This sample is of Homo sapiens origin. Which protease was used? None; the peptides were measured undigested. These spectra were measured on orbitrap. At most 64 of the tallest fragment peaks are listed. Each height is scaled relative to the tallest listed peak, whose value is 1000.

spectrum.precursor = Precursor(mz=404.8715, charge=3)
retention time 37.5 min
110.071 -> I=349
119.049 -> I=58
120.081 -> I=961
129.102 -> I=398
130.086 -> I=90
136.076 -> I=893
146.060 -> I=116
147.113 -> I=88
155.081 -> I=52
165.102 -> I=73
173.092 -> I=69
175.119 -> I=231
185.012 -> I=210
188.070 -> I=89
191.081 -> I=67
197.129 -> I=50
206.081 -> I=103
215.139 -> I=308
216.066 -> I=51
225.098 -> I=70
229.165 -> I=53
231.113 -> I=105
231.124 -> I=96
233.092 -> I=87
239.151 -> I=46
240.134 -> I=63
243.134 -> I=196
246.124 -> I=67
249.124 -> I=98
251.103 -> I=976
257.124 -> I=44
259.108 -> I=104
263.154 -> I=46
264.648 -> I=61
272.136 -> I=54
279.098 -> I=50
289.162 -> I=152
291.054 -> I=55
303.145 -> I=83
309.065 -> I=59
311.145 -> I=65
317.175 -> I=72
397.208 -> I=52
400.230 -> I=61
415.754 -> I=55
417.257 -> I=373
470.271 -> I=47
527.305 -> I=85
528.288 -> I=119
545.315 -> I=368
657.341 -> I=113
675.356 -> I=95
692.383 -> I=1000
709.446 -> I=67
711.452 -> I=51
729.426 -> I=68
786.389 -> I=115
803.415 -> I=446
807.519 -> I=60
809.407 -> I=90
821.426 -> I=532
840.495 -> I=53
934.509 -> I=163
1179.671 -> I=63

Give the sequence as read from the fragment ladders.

For precursor m/z 404.8715 and charge 3+: neutral mass 1211.593 Da.

y series from the C-terminal end, starting value H2O + H+ (19.018):
y1 175.119: +156.101 = R
y2 289.162: +114.043 = N
y3 417.257: +128.095 = K
y4 545.315: +128.058 = Q
y5 692.383: +147.068 = F
y6 821.426: +129.043 = E
y7 934.509: +113.083 = L/I
MH+ exceeds the last y ion by 278.09, corresponding to a mass that would fit D + Y, or F + M, or M + M(+15.99)

These steps get as far as {278.09}LEFQKNR, leaving the gaps open. Each L may be isoleucine.

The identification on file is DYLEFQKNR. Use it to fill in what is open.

DY accounts for the 278.09 gap (calc. 278.090).
Total: 1211.593 Da calculated, 1211.593 Da from the precursor.

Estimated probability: 0.99
Fragment ions: {"120.08": "imm(F)", "136.08": "imm(Y)", "175.12": "y1", "215.14": "internal LE-CO", "243.13": "internal LE", "251.10": "a2", "264.65": "y4-NH3++", "272.14": "y2-NH3", "279.10": "b2", "289.16": "y2", "400.23": "y3-NH3", "417.26": "y3", "527.31": "y4-H2O", "528.29": "y4-NH3", "545.32": "y4", "675.36": "y5-NH3", "692.38": "y5", "803.42": "y6-H2O", "821.43": "y6", "934.51": "y7"}